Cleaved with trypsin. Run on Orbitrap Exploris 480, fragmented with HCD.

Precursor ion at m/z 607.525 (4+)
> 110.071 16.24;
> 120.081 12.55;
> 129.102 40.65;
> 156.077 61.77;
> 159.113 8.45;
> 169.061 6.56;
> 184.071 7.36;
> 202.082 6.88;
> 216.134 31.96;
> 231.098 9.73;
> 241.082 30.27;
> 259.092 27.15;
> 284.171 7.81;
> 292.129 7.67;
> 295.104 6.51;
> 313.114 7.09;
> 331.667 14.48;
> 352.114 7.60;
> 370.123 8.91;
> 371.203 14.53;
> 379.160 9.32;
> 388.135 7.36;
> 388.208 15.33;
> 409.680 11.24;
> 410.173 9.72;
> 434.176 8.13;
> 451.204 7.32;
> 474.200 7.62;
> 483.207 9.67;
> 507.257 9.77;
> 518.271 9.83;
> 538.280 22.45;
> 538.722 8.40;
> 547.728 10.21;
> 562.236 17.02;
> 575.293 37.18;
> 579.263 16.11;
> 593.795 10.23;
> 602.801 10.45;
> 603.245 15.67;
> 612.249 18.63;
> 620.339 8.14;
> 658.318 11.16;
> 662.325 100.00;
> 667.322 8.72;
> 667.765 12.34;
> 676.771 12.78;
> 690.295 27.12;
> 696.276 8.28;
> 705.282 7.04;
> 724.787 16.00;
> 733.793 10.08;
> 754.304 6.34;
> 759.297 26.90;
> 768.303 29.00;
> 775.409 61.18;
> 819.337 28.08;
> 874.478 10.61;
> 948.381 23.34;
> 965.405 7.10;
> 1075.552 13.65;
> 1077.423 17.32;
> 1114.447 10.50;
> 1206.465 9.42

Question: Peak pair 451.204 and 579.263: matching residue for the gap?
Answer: The gap equals 128.059 and corresponds to glutamine (Q), which has a residue mass of 128.059.

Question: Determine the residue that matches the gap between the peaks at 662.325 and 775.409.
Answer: It works out to 113.084, which fits leucine or isoleucine (L/I) (residue mass 113.084).

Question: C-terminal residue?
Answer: H (histidine).

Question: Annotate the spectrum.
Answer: 156.077 is y(1); 284.171 is y(2); 371.203 is y(3); 518.271 is y(4); 575.293 is y(5); 662.325 is y(6); 331.667 is y(6)++; 775.409 is y(7); 388.208 is y(7)++; 874.478 is y(8); 1075.552 is y(11); 538.280 is y(11)++; 602.801 is y(12)++; 667.322 is y(13)++; 451.204 is b(4); 579.263 is b(5); 965.405 is b(8); 483.207 is b(8)++; 547.728 is b(9)++; 612.249 is b(10)++; 676.771 is b(11)++; 705.282 is b(12)++; 733.793 is b(13)++; 593.795 is y(12)-H2O++; 658.318 is y(13)-H2O++; 169.061 is b(2)-NH3; 434.176 is b(4)-NH3; 562.236 is b(5)-NH3; 690.295 is b(6)-NH3; 819.337 is b(7)-NH3; 409.680 is b(7)-H2O++; 410.173 is b(7)-NH3++; 948.381 is b(8)-NH3; 474.200 is b(8)-H2O++; 1077.423 is b(9)-NH3; 538.722 is b(9)-H2O++; 1206.465 is b(10)-NH3; 603.245 is b(10)-H2O++; 667.765 is b(11)-H2O++; 696.276 is b(12)-H2O++; 724.787 is b(13)-H2O++; 768.303 is b(14)-H2O++; 184.071 is int(GGS-H2O); 202.082 is int(GGS); 216.134 is int(SK); 231.098 is int(EE-CO); 241.082 is int(EE-H2O); 259.092 is int(EE); 292.129 is int(SGF); 370.123 is int(EEE-H2O); 379.160 is int(SGFS); 388.135 is int(EEE); 110.071 is imm(H); 120.081 is imm(F)

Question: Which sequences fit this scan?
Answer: QGQHQQEEEEEGGSVLSGFSKH
Conf.: 0.99

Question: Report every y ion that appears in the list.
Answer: y1, y2, y3, y4, y5, y6, y7, y8, y11, y12 and y13.

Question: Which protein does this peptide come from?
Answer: Glycinin G4 (GY4, P02858, Glycine max), residues 215 to 236.